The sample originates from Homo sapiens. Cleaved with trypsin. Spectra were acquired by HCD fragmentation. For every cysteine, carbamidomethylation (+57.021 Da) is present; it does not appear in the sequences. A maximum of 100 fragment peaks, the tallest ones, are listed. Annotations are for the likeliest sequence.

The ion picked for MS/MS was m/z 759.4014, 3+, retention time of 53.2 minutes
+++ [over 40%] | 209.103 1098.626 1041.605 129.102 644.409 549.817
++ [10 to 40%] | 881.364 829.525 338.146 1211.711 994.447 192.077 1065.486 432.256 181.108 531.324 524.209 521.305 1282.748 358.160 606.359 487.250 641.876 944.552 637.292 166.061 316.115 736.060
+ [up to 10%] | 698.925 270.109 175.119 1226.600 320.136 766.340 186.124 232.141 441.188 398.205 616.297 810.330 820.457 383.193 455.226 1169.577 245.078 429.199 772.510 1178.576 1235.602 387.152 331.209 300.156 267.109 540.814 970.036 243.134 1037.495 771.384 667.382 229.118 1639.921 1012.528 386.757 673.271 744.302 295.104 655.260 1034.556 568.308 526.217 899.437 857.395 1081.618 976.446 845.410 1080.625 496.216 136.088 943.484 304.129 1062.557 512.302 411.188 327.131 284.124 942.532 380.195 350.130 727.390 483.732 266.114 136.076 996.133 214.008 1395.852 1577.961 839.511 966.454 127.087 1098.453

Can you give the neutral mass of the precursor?
Applying (m/z − 1.00728) × 3 yields 2275.182 Da.

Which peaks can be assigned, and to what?
m/z 209.103: b2
m/z 1098.626: y11
m/z 1041.605: y10
m/z 644.409: y6
m/z 549.817: y11^2+
m/z 881.364: b8
m/z 829.525: y8
m/z 338.146: b3
m/z 1211.711: y12
m/z 994.447: b9
m/z 1065.486: b10
m/z 432.256: y4
m/z 181.108: a2
m/z 531.324: y5
m/z 524.209: b5
m/z 521.305: y10^2+
m/z 1282.748: y13
m/z 358.160: int IED
m/z 606.359: y12^2+
m/z 641.876: y13^2+
m/z 944.552: y9
m/z 637.292: b6
m/z 316.115: int EGE
m/z 270.109: int GPD
m/z 175.119: y1
m/z 320.136: b3-18
m/z 766.340: b7
m/z 186.124: int GK
m/z 232.141: y2
m/z 441.188: b8^2+
m/z 398.205: int PDGK
m/z 820.457: y16^2+
m/z 383.193: int LGPD
m/z 245.078: int ED
m/z 429.199: int EGEI
m/z 772.510: y7
m/z 1178.576: b11
m/z 331.209: y3
m/z 300.156: int GEI
m/z 267.109: int HE
m/z 540.814: y11-18^2+
m/z 970.036: y19^2+
m/z 243.134: int EI
m/z 1037.495: a10
m/z 229.118: int DL
m/z 386.757: y7^2+
m/z 1034.556: y20^2+
m/z 976.446: b9-18
m/z 1080.625: y11-18
m/z 496.216: a5
m/z 512.302: y10-18^2+
m/z 327.131: int GPDG
m/z 966.454: a9

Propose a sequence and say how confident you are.
AHEGEIEDLALGPDGKLVTVGR
Posterior probability: 99%
Other contenders: none close

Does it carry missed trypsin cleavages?
Missed sites: 1, after K16.